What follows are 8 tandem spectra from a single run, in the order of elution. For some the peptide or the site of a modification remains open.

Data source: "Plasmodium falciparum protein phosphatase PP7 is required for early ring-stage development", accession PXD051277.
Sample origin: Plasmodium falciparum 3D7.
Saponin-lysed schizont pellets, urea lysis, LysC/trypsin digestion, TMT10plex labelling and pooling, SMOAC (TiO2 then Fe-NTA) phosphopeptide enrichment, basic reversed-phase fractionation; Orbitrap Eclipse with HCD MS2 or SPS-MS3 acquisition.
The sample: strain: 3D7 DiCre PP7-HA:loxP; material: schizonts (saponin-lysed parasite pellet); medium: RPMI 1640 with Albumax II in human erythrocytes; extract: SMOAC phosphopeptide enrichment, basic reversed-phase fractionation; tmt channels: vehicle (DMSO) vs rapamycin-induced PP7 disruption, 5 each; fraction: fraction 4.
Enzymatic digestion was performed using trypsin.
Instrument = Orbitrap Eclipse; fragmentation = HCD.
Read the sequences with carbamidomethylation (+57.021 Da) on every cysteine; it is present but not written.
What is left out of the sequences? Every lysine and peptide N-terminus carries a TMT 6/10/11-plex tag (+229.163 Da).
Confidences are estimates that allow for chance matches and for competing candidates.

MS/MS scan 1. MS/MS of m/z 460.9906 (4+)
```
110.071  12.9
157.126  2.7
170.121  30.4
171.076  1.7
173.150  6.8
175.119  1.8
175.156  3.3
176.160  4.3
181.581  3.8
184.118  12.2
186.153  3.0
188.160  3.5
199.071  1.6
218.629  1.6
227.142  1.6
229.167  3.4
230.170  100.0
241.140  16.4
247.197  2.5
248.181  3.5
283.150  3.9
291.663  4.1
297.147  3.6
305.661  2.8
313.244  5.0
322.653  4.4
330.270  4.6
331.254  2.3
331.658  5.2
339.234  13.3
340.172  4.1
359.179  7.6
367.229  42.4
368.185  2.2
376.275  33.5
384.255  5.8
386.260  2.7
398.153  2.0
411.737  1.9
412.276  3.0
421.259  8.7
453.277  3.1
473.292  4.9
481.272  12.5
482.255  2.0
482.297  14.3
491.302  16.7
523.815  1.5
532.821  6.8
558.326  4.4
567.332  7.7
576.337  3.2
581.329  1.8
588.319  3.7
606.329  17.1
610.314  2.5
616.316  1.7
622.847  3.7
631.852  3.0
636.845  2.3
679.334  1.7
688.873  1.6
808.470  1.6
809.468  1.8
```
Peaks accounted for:
376.275 → y1 +K
491.302 → y2 +D
606.329 → y3 +D
482.297 → y4++ +K
532.821 → y5++ +T
616.316 → y6++ +S(ph)
367.229 → b1 +H
184.118 → b1++
481.272 → b2 +N
241.140 → b2++
610.314 → b3 +E
305.661 → b3++
473.292 → y2-H2O
588.319 → y3-H2O
523.815 → y5-H2O++
567.332 → y6-H3PO4++
631.852 → y7-H3PO4++
688.873 → y8-H3PO4++
297.147 → b3-NH3++
679.334 → b4-H3PO4
340.172 → b4-H3PO4++
339.234 → a1
453.277 → a2
110.071 → H immonium
230.170 → intact tag
Matches: {"HNES(ph)TKDDK": "fairly high, 90%", "HNEST(ph)KDDK": "very low, 5%"}
Localization is not certain.
Chemical formula: C66[13C]12H129N17[15N]3O28P; Precursor mass error: -0.2 ppm; Residues whose order the peaks leave open: none

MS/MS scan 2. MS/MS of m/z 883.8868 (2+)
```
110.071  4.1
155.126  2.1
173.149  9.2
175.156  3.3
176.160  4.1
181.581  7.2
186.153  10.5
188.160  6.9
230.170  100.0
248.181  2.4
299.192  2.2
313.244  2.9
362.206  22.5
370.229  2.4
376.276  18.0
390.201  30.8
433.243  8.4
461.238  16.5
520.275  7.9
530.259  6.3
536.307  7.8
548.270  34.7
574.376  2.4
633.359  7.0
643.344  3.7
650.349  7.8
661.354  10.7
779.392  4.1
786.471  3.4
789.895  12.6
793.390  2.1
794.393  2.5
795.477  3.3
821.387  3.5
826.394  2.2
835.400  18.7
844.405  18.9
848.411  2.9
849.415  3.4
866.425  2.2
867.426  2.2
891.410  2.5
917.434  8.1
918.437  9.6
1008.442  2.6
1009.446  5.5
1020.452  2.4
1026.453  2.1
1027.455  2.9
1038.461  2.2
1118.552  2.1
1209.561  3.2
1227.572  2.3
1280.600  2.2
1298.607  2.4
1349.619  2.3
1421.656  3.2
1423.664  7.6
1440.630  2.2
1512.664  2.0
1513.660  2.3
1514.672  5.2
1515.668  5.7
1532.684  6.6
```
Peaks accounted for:
376.276 → y1 +K
536.307 → y2 +C
650.349 → y3 +N
779.392 → y4 +E
390.201 → b1 +C
461.238 → b2 +A
548.270 → b3 +S
661.354 → b4 +I
821.387 → b5 +C
848.411 → y5-H3PO4
1008.442 → y6-H3PO4
530.259 → b3-H2O
643.344 → b4-H2O
362.206 → a1
433.243 → a2
520.275 → a3
633.359 → a4
793.390 → a5
230.170 → intact tag
Matches: {"CASICS(ph)ENCK": "high, 99%"}
Chemical formula: C61[13C]8H118N17[15N]2O26PS3; Precursor mass error: -0.8 ppm; Residues whose order the peaks leave open: none

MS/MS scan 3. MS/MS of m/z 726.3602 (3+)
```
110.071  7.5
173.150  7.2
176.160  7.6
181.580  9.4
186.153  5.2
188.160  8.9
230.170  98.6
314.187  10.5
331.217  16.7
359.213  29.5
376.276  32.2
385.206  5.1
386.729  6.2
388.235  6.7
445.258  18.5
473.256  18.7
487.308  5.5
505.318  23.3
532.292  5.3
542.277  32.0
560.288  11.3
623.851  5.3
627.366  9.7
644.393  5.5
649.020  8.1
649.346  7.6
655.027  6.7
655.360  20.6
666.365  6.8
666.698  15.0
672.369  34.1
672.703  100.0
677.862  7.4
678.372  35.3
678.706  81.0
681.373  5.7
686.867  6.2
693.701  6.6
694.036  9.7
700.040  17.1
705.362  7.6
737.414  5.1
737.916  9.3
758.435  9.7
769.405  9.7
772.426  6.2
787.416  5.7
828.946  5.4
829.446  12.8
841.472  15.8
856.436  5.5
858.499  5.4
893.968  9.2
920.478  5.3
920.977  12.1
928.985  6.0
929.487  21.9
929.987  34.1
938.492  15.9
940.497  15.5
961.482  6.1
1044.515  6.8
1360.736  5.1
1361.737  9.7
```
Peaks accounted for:
376.276 → y1 +K
505.318 → y2 +E
331.217 → y3++ +R
388.235 → y4++ +N
359.213 → b1 +E
473.256 → b2 +N
560.288 → b3 +S
787.416 → b5 +IN
961.482 → b7 +SS
487.308 → y2-H2O
644.393 → y3-NH3
758.435 → y4-NH3
858.499 → y5-CH4SO
542.277 → b3-H2O
655.360 → b4-H2O
769.405 → b5-H2O
856.436 → b6-H2O
1044.515 → b8-H3PO4
445.258 → a2
532.292 → a3
693.701 → prec-H3PO4+++
230.170 → intact tag
694.036 → prec-H3PO4+++ isotope
Matches: {"ENSINSST(ph)LM(ox)NREK": "low, 50%", "ENSINS(ph)STLM(ox)NREK": "very low, 25%", "ENSINSS(ph)TLM(ox)NREK": "very low, 20%"}
Localization is not certain.

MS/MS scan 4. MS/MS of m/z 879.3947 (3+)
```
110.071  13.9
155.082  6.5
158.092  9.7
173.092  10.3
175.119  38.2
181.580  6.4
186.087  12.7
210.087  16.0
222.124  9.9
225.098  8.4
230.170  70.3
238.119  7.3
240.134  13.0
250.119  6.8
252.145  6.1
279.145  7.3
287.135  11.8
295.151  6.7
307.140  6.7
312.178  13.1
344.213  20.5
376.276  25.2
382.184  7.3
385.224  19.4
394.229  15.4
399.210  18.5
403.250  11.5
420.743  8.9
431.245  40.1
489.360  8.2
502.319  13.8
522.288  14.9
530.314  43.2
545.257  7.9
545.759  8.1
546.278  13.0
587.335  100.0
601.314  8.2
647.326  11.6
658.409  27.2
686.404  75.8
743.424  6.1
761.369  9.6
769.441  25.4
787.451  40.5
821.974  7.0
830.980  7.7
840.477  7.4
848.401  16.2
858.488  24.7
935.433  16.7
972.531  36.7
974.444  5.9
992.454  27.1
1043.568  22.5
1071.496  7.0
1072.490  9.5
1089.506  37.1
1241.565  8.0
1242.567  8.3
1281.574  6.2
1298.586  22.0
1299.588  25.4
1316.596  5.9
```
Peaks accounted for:
175.119 → y1 +R
312.178 → y2 +H
399.210 → y3 +S
546.278 → y4 +F
647.326 → y5 +T
761.369 → y6 +N
848.401 → y7 +S
935.433 → y8 +S
992.454 → y9 +G
1089.506 → y10 +P
545.257 → y10++
344.213 → b1 +N
431.245 → b2 +S
530.314 → b3 +V
587.335 → b4 +G
686.404 → b5 +V
787.451 → b6 +T
858.488 → b7 +A
972.531 → b8 +N
1043.568 → b9 +A
158.092 → y1-NH3
295.151 → y2-NH3
382.184 → y3-NH3
974.444 → y9-H2O
1071.496 → y10-H2O
1072.490 → y10-NH3
769.441 → b6-H2O
840.477 → b7-H2O
403.250 → a2
502.319 → a3
658.409 → a5
155.082 → PG internal
173.092 → TA internal
186.087 → AN internal
225.098 → SH internal
287.135 → TAN internal
110.071 → H immonium
230.170 → intact tag
545.759 → y10++ isotope
Matches: {"NSVGVTANAVGS(ph)T(ph)PGSSNTFSHR": "high, 99%"}
Chemical formula: C100[13C]4H169N32[15N]O43P2; Precursor mass error: -0.3 ppm; Residues whose order the peaks leave open: V10-T13

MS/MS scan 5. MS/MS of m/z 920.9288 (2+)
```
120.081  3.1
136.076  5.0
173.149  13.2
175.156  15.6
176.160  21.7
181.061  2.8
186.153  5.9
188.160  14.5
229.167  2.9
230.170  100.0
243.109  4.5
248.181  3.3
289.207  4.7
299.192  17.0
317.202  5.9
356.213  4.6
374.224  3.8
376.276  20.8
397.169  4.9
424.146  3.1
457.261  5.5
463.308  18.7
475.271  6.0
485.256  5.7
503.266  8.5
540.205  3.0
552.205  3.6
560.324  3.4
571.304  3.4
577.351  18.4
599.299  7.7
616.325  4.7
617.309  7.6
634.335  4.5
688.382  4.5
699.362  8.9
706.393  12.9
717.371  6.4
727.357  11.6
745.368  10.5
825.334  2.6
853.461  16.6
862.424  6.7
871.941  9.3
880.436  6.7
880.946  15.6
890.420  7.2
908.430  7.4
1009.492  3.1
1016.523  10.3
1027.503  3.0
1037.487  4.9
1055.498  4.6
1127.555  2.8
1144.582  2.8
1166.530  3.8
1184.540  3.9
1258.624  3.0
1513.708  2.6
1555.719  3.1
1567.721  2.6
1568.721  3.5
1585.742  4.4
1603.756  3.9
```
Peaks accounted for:
376.276 → y1 +K
463.308 → y2 +S
577.351 → y3 +N
706.393 → y4 +E
853.461 → y5 +F
1016.523 → y6 +Y
1144.582 → y7 +Q
1258.624 → y8 +N
397.169 → b1 +S(ph)
825.334 → b5
560.324 → y3-NH3
688.382 → y4-H2O
1127.555 → y7-NH3
356.213 → b2-H3PO4
485.256 → b3-H3PO4
599.299 → b4-H3PO4
727.357 → b5-H3PO4
890.420 → b6-H3PO4
1037.487 → b7-H3PO4
1166.530 → b8-H3PO4
871.941 → prec-H3PO4++
120.081 → F immonium
136.076 → Y immonium
230.170 → intact tag
Matches: {"S(ph)GENQYFENSK": "high, 99%"}
Chemical formula: C71[13C]8H120N17[15N]2O29P; Precursor mass error: -0.8 ppm; Residues whose order the peaks leave open: G2-E3

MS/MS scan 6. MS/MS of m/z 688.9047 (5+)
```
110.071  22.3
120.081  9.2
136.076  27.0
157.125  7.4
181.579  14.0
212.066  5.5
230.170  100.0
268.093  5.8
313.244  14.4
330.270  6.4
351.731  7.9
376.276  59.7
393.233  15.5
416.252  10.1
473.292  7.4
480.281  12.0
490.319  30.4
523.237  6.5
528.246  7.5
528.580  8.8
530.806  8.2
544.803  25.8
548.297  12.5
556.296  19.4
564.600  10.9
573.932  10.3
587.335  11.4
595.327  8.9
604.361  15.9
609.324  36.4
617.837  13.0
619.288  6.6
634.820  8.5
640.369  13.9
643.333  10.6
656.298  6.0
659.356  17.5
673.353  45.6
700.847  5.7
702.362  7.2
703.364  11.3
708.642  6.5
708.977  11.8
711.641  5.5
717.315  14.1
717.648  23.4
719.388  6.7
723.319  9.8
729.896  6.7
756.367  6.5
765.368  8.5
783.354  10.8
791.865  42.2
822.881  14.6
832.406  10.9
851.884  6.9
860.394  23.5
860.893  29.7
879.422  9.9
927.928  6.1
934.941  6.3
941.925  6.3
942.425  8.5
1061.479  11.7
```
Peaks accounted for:
376.276 → y1 +K
490.319 → y2 +N
604.361 → y3 +N
719.388 → y4 +D
393.233 → b1 +Y
556.296 → b2 +Y
703.364 → b3 +F
832.406 → b4 +E
791.865 → b10++
528.246 → b10+++
860.394 → b11++ +H
573.932 → b11+++
941.925 → b12++ +Y
473.292 → y2-NH3
587.335 → y3-NH3
702.362 → y4-NH3
523.237 → y7-NH3++
783.354 → b10-NH3++
851.884 → b11-NH3++
110.071 → H immonium
120.081 → F immonium
136.076 → Y immonium
230.170 → intact tag
528.580 → b10+++ isotope
860.893 → b11++ isotope
942.425 → b12++ isotope
Matches: {"YYFENNHRNDHYTS(ph)DLNNDDNNK": "low, 60%", "YYFENNHRNDHYT(ph)SDLNNDDNNK": "very low, 35%"}
Localization is not certain.

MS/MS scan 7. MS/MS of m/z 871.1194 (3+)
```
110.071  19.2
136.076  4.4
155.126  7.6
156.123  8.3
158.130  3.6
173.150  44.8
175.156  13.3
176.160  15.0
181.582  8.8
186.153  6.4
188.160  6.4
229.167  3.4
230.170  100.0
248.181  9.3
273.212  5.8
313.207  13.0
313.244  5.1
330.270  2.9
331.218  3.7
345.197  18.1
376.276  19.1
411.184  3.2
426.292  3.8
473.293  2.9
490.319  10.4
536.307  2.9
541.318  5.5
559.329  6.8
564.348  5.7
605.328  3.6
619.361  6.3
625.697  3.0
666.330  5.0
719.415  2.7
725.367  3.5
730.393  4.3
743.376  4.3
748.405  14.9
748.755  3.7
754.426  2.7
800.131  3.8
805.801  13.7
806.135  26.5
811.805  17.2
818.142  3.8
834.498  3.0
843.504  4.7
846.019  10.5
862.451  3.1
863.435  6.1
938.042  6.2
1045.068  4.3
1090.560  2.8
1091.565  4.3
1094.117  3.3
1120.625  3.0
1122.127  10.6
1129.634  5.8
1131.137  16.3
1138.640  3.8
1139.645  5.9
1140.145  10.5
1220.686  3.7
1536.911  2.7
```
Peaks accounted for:
376.276 → y1 +K
490.319 → y2 +N
619.361 → y3 +E
748.405 → y4 +E
863.435 → y5 +D
1220.686 → y6 +K
846.019 → y8++ +KL
411.184 → b1 +T(ph)
473.293 → y2-NH3
730.393 → y4-H2O
938.042 → y10-H3PO4++
426.292 → b2-H3PO4
541.318 → b3-H3PO4
230.170 → intact tag
Matches: {"T(ph)LDS(ph)DKLKDEENK": "high, 99%"}
Chemical formula: C95[13C]16H189N21[15N]4O41P2; Precursor mass error: -0.1 ppm; Residues whose order the peaks leave open: L2-D5, K6-L7

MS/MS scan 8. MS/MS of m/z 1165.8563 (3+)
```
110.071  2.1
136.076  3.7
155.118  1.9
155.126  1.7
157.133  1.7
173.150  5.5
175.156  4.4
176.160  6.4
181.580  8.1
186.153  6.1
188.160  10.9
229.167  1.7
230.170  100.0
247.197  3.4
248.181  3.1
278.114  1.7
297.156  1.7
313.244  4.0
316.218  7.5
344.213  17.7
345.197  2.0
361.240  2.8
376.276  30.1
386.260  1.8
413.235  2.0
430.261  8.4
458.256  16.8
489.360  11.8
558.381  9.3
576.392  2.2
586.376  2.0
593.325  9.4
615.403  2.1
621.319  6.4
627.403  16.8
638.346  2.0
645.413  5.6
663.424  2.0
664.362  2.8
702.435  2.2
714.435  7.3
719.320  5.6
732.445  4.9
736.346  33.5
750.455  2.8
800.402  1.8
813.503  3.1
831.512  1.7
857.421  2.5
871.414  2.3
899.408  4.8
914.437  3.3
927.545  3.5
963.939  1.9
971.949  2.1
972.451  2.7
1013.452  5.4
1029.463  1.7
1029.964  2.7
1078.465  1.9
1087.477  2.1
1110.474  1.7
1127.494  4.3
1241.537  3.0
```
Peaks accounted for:
376.276 → y1 +K
489.360 → y2 +L
576.392 → y3 +S
663.424 → y4 +S
344.213 → b1 +N
458.256 → b2 +N
621.319 → b3 +Y
736.346 → b4 +D
899.408 → b5 +Y
1013.452 → b6 +N
1127.494 → b7 +N
1241.537 → b8 +N
914.437 → b11++ +KND
971.949 → b12++ +D
1029.463 → b13++ +D
558.381 → y3-H2O
645.413 → y4-H2O
732.445 → y5-H3PO4
831.512 → y6-H3PO4
719.320 → b4-NH3
1110.474 → b7-NH3
1078.465 → b14-NH3++
316.218 → a1
430.261 → a2
593.325 → a3
871.414 → a5
278.114 → NY internal
136.076 → Y immonium
230.170 → intact tag
972.451 → b12++ isotope
1029.964 → b13++ isotope
Matches: {"NNYDYNNNKNDDDDS(ph)INVS(ph)SSLK": "medium, 65%", "NNYDYNNNKNDDDDS(ph)INVSS(ph)SLK": "very low, 20%", "NNYDYNNNKNDDDDS(ph)INVSSS(ph)LK": "very low, 10%"}
Localization is not certain.